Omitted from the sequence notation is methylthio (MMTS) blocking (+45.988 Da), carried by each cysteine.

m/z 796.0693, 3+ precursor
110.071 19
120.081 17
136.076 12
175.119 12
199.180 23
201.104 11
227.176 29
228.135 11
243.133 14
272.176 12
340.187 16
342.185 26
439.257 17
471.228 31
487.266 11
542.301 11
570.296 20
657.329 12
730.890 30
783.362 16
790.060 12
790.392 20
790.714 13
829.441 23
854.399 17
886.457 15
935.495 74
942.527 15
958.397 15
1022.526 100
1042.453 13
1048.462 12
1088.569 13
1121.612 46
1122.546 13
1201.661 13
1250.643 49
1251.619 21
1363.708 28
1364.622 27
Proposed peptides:
#1 RTELFIAAEGIHTGQFVYCGK - weak, 60%
#2 something else - weak, 40%
What each peak is: immonium H at 110.071; immonium F at 120.081; immonium Y at 136.076; precursor-H2O+++ at 790.060; precursor-NH3+++ at 790.392; b16++ at 886.457; y9 at 1048.462; b10 at 1088.569; b11 at 1201.661
Likely also present: MPIEVSPSQLSTFR (2+, m/z 796.41): y1 at 175.119; b3 at 342.185; b4 at 471.228; b5 at 570.296; b6 at 657.329; y8 at 935.495; y9 at 1022.526; y11 at 1250.643

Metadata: Biological source: Rattus norvegicus. Experimental condition: strain: BXH6 recombinant inbred; material: liver; genotype: Tuft1 nonsense mutant. The sample was digested using trypsin. Note that the data were acquired on Orbitrap Exploris 480 with HCD fragmentation.